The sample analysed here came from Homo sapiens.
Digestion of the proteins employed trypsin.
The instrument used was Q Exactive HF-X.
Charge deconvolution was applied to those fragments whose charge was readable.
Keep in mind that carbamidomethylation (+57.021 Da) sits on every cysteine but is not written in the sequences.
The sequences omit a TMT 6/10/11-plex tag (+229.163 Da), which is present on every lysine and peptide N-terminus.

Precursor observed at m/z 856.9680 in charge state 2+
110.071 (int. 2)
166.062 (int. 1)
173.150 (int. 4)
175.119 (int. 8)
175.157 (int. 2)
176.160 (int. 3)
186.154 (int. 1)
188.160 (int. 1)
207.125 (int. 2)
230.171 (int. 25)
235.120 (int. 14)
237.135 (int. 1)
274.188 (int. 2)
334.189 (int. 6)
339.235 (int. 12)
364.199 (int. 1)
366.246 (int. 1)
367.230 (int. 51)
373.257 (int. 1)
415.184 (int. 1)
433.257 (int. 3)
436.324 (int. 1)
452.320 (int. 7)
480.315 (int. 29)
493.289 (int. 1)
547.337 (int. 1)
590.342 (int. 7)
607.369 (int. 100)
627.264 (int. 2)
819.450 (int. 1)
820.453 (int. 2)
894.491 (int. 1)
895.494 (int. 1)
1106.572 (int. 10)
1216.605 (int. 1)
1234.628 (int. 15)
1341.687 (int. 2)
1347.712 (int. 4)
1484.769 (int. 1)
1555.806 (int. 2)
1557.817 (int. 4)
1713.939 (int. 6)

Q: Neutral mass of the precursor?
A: Computed: 1711.921 Da. Method: (m/z − 1.00728) × 2.

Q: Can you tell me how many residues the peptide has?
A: The peptide has 13 residues.

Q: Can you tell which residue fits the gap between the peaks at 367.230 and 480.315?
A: The separation is 113.085, consistent with leucine or isoleucine (L/I) at residue mass 113.084.

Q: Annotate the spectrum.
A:
y1: 175.119
y2: 274.188
y3: 373.257
y5: 607.369
y7: 819.450
b1: 367.230
b2: 480.315
b6: 894.491
b8: 1106.572
y4-NH3: 493.289
y5-NH3: 590.342
y11-NH3: 1216.605
a1: 339.235
a2: 452.320
int PH-CO: 207.125
int PH: 235.120
int HV: 237.135
int PHV: 334.189
int PSTE: 415.184
int PHVV: 433.257
int PSTEPD: 627.264
imm(H): 110.071
tag ion: 230.171
b6 isotope: 895.494

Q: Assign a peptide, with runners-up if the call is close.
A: HLPSTEPDPHVVR (prob. 0.99)

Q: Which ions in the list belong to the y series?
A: y1, y2, y3, y5 and y7.

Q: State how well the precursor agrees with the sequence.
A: The m/z calculates to 856.9677, so the error is +0.3 ppm.

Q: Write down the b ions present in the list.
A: b1, b2, b6 and b8.

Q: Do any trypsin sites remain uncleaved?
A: No.